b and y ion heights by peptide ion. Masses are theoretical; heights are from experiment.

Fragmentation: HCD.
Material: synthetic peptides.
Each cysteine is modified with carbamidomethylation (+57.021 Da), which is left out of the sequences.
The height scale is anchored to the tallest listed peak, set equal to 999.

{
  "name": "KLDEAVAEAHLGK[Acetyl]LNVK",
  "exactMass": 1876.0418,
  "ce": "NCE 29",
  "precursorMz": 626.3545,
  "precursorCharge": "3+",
  "data": [[147.113, 422, "y1"], [242.186, 113, "b2"], [246.181, 70, "y2"], [473.308, 56, "y4"], [475.793, 281, "y8++"], [511.311, 295, "y9++"], [532.772, 535, "b10++"], [589.314, 99, "b11++"], [611.351, 113, "y11++"], [617.825, 211, "b12++"], [656.361, 70, "b6"], [660.885, 70, "y12++"], [696.404, 267, "y13++"], [700.435, 704, "y6"], [702.878, 84, "b13++"], [760.925, 113, "y14++"], [813.519, 535, "y7"], [816.441, 225, "b15++"], [818.439, 999, "y15++"], [856.441, 197, "b8"], [874.981, 521, "y16++"], [927.478, 408, "b9"], [950.578, 155, "y8"], [1021.615, 70, "y9"], [1221.695, 197, "y11"]]
}

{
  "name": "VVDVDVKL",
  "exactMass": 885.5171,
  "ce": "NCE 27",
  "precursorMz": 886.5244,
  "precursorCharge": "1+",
  "data": [[199.144, 120, "b2"], [260.197, 300, "y2"], [314.171, 410, "b3"], [359.265, 210, "y3"], [413.239, 180, "b4"], [474.292, 150, "y4"], [528.266, 999, "b5"], [573.361, 120, "y5"], [627.335, 310, "b6"], [688.388, 80, "y6"], [755.430, 70, "b7"]]
}

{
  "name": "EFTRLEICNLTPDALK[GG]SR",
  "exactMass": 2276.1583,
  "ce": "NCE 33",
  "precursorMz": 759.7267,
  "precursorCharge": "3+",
  "data": [[175.119, 30, "y1"], [262.151, 40, "y2"], [277.118, 10, "b2"], [445.243, 10, "b7++"], [450.749, 220, "y7++"], [501.272, 30, "y8++"], [504.289, 70, "y3"], [525.258, 20, "b8++"], [534.267, 20, "b4"], [582.279, 20, "b9++"], [617.373, 60, "y4"], [638.821, 50, "b10++"], [647.351, 30, "b5"], [688.410, 270, "y5"], [776.394, 160, "b6"], [803.437, 150, "y6"], [872.457, 40, "y14++"], [887.446, 10, "b15++"], [889.478, 160, "b7"], [900.490, 999, "y7"], [1001.537, 180, "y8"], [1049.508, 80, "b8"], [1114.621, 20, "y9"], [1163.551, 200, "b9"], [1228.664, 20, "y10"], [1276.635, 30, "b10"], [1377.683, 40, "b11"]]
}

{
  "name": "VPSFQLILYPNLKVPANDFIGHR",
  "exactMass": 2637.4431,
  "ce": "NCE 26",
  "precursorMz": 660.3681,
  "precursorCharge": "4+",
  "data": [[175.119, 30, "y1"], [197.128, 30, "b2"], [241.645, 40, "y4++"], [284.160, 10, "b3"], [312.178, 30, "y2"], [315.180, 60, "y5++"], [369.199, 350, "y3"], [372.693, 40, "y6++"], [429.714, 30, "y7++"], [431.229, 20, "b4"], [482.283, 280, "y4"], [513.759, 90, "y9++"], [526.623, 470, "y14+++"], [559.287, 60, "b5"], [563.294, 40, "y10++"], [580.978, 140, "y15+++"], [618.672, 20, "y16+++"], [627.341, 70, "y11++"], [629.352, 110, "y5"], [656.367, 120, "y17+++"], [672.372, 190, "b6"], [683.883, 50, "y12++"], [694.062, 10, "y18+++"], [740.905, 90, "y13++"], [744.379, 50, "y6"], [757.443, 20, "b13++"], [785.456, 310, "b7"], [789.431, 999, "y14++"], [806.977, 50, "b14++"], [847.132, 20, "y22+++"], [858.422, 30, "y7"], [870.963, 190, "y15++"], [891.022, 20, "b16++"], [898.540, 380, "b8"], [927.505, 120, "y16++"], [948.043, 10, "b17++"], [984.047, 40, "y17++"], [1005.557, 140, "b18++"], [1026.512, 250, "y9"], [1040.589, 20, "y18++"], [1061.603, 130, "b9"], [1079.091, 30, "b19++"], [1125.580, 60, "y10"], [1612.946, 20, "b14"]]
}

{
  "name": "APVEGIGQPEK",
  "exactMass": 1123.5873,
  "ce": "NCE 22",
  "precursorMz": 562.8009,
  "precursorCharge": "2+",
  "data": [[147.113, 60, "y1"], [169.097, 260, "b2"], [268.166, 220, "b3"], [276.155, 20, "y2"], [373.208, 330, "y3"], [397.208, 280, "b4"], [454.230, 60, "b5"], [478.756, 150, "y9++"], [501.267, 50, "y4"], [527.282, 999, "y10++"], [558.288, 320, "y5"], [567.314, 180, "b6"], [624.335, 40, "b7"], [671.372, 70, "y6"], [728.394, 430, "y7"], [752.394, 180, "b8"], [857.436, 420, "y8"], [956.505, 280, "y9"], [978.489, 50, "b10"], [1053.557, 20, "y10"]]
}

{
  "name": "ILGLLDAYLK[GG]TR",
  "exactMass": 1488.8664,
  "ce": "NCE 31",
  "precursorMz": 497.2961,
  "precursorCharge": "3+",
  "data": [[175.119, 80, "y1"], [227.175, 310, "b2"], [259.656, 20, "y3++"], [276.167, 310, "y2"], [284.197, 350, "b3"], [316.198, 120, "y4++"], [397.281, 90, "b4"], [397.730, 90, "y5++"], [433.248, 50, "y6++"], [490.762, 50, "y7++"], [510.365, 20, "b5"], [518.305, 969, "y3"], [547.304, 160, "y8++"], [603.846, 30, "y9++"], [625.392, 70, "b6"], [631.389, 999, "y4"], [688.898, 70, "y11++"], [696.429, 80, "b7"], [794.452, 599, "y5"], [859.492, 30, "b8"], [865.489, 400, "y6"], [980.516, 699, "y7"], [1093.600, 180, "y8"]]
}

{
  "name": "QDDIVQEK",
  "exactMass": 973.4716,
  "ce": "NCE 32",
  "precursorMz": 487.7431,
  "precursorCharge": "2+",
  "data": [[147.113, 440, "y1"], [244.093, 90, "b2"], [276.155, 430, "y2"], [359.120, 100, "b3"], [404.214, 420, "y3"], [472.204, 30, "b4"], [503.282, 999, "y4"], [616.366, 150, "y5"], [731.393, 220, "y6"], [846.420, 150, "y7"]]
}